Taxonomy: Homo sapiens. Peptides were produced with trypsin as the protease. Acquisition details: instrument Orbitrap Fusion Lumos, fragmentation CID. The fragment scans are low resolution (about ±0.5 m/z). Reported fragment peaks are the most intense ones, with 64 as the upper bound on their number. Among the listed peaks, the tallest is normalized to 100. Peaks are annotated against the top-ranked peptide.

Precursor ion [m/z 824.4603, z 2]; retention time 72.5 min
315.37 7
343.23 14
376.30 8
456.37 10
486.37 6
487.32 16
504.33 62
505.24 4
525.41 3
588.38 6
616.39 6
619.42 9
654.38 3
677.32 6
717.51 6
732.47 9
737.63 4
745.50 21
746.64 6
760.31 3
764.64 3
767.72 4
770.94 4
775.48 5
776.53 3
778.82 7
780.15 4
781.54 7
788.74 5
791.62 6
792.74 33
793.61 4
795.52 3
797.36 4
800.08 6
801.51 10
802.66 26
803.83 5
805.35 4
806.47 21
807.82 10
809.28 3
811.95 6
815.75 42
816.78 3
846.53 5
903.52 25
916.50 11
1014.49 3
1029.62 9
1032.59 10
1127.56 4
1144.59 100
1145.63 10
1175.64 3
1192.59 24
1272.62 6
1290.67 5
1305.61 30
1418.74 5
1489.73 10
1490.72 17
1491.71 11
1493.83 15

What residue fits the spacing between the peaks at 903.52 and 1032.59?
Measured gap 129.07 versus residue mass 129.04: a match to glutamate (E).

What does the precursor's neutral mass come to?
From (m/z − 1.00728) × 2 we get 1646.906 Da.

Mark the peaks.
- y1, 376.30
- y2, 504.33
- y3, 619.42
- y4, 732.47
- y5, 846.53
- y6, 903.52
- y7, 1032.59
- y8, 1192.59
- y9, 1305.61
- b1, 343.23
- b2, 456.37
- b3, 616.39
- b4, 745.50
- b6, 916.50
- b7, 1029.62
- b8, 1144.59
- b9, 1272.62
- y2-H2O, 486.37
- y2-NH3, 487.32
- y7-H2O, 1014.49
- y8-NH3, 1175.64
- b8-NH3, 1127.56
- a1, 315.37
- a3, 588.38
- a4, 717.51
- parent-H2O^2+, 815.75
- y2 isotope, 505.24
- b4 isotope, 746.64
- b8 isotope, 1145.63

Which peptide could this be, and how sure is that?
- (+229.16)-ILC(+57.02)EGNLDQK(+229.16), 0.99

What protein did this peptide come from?
tRNA (32-2'-O)-methyltransferase regulator THADA (THADA, Q6YHU6), residues 533 to 542.

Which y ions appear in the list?
y1, y2, y3, y4, y5, y6, y7, y8 and y9.

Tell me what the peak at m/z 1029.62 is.
The peak at m/z 1029.62 belongs to b7, i.e. the first 7 residues (ILCEGNL), charge 1+.